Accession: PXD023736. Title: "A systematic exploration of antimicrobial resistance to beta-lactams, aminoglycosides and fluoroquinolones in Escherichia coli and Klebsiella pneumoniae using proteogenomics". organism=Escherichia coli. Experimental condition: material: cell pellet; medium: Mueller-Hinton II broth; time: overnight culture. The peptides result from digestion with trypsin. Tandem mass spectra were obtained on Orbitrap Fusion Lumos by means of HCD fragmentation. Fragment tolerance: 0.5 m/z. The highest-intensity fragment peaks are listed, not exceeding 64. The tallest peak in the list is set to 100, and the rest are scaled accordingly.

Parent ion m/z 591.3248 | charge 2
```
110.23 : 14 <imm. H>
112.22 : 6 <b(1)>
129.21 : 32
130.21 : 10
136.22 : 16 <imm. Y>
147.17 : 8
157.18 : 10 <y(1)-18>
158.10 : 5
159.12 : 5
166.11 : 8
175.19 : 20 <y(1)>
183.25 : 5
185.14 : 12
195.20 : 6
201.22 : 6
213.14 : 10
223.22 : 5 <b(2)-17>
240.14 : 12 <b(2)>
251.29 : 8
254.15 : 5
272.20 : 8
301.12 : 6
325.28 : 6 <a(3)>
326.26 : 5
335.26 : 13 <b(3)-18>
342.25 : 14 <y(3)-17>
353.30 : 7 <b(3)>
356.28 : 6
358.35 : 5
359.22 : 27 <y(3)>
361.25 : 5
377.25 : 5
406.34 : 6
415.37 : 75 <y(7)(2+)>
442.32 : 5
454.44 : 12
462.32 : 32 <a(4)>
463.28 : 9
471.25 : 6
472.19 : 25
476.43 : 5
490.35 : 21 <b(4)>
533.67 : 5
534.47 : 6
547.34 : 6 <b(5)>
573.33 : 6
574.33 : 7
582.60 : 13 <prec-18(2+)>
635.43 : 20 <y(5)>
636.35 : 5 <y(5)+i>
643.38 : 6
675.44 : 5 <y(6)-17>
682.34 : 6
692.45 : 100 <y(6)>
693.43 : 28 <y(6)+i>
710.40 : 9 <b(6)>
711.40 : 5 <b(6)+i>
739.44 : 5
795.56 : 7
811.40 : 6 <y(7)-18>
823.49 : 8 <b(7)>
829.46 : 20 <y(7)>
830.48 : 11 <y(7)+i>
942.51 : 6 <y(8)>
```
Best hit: (pyro)-QKLHGYLPSR
Estimated confidence: very high
Calculated monoisotopic mass: 1180.6353 Da
Precursor error: -0.2 ppm
Matched intensity: 65%
Cleavages seen: 8 of 9
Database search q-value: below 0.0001
Protein's organism: Escherichia coli
Neutral mass: 1180.635 Da
Residues whose order the peaks leave open: P8-S9